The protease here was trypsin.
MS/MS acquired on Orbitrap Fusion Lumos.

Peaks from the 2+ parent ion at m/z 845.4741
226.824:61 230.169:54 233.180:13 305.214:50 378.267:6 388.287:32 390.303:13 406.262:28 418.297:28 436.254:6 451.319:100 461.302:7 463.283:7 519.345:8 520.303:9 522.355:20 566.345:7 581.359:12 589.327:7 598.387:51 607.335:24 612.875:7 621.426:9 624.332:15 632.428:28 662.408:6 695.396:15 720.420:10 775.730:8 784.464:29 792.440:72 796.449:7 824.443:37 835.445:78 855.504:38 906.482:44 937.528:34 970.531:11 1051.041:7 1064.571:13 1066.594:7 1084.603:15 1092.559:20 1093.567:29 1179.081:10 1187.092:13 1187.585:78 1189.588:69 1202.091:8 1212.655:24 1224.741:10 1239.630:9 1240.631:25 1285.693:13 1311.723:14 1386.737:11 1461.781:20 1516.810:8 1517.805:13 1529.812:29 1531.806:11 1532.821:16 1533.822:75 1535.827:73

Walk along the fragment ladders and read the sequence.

A precursor at m/z 845.4741 with charge 2+ means a neutral mass of 1688.934 Da.

Start at 19.018 (water plus a proton) and follow the y series from the C-terminus:
y1 451.319: +432.301 = K(+304.21)
y2 598.387: +147.068 = F
y3 784.464: +186.077 = W
y4 855.504: +71.040 = A
y5 970.531: +115.027 = D
The gap from the last y ion to the whole peptide (MH+) is 719.41, which corresponds to a gap (residues unknown)

Here is the b series, read from the N-terminus and starting from a proton (1.007):
b1 406.262: +405.255 = T with the terminal +304.21
b2 463.283: +57.021 = G
b3 520.303: +57.020 = G
b4 607.335: +87.032 = S
b5 720.420: +113.085 = L/I
b6 835.445: +115.025 = D
b7 906.482: +71.037 = A
b8 1092.559: +186.077 = W
b9 1239.630: +147.071 = F
Gap between the last b ion and the whole peptide (MH+, less water): 432.30 = K(+304.21)

Peptide match [+304.2071]-TGGSLDAWFK[+304.2071]; calc. mass 1688.938 Da. Caveat: nothing in these steps tells L from I.

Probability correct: 0.99
Assignments:
  451.319 y1
  835.445 b6
  598.387 y2
  305.214 intact tag
  906.482 b7
  855.504 y4
  784.464 y3
  406.262 b1
  607.335 b4
  1092.559 b8
  1064.571 a8
  581.359 y2-NH3
  970.531 y5
  720.420 b5
  1239.630 b9
  520.303 b3
  589.327 b4-H2O
  463.283 b2
  1066.594 y6-NH3
  378.267 a1
Probable second peptide in the scan: [+304.2071]-LYNEIFQVK[+304.2071]PEDK[+304.2071], 3+, precursor 845.82. Ions: y2 566.345, y4 792.440, b4 824.443, b5 937.528, b6 1084.603, b7 1212.655, y5 1224.741, b8 1311.723